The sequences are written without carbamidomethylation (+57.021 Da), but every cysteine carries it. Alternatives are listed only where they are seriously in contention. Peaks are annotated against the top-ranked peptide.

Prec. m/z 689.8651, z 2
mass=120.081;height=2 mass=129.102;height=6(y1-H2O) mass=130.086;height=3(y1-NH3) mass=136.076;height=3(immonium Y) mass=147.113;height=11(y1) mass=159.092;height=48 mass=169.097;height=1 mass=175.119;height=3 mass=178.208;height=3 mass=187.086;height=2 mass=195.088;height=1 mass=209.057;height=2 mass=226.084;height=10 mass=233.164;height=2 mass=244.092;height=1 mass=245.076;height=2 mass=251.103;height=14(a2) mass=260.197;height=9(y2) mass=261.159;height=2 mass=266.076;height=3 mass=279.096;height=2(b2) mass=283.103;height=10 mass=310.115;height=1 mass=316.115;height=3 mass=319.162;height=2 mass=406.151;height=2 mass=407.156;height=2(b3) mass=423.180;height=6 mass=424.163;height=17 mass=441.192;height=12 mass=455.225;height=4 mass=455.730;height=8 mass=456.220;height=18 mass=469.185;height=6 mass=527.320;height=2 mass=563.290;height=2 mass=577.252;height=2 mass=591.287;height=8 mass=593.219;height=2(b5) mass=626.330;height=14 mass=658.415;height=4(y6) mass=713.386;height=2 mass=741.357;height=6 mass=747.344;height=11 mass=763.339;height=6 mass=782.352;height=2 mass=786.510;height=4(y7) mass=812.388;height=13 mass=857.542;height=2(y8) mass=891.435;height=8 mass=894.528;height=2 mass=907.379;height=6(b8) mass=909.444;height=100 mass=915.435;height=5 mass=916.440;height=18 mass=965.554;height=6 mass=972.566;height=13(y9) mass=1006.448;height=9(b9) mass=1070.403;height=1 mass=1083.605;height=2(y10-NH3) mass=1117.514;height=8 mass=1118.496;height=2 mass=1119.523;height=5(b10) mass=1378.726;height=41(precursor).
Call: DYQDAKADVILK
Confidence: confident, 99%
Formula: C61H99N15O21
Error: +1.2 ppm
Matched intensity: 26%
Cleavages seen: 9 of 11
Protein's organism: Spodoptera frugiperda

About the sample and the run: Species listed for the study: Spodoptera frugiperda and Trichoplusia ni. Recorded for this sample: strain: High Five; material: cells; extract: tryptic peptides, high pH reversed-phase prefractionated; method: MaxQuant Andromeda peak list, HCD FTMS. Digestion enzyme: trypsin. The peak lists were processed by MaxQuant, which moves fragments of known charge to their 1+ m/z.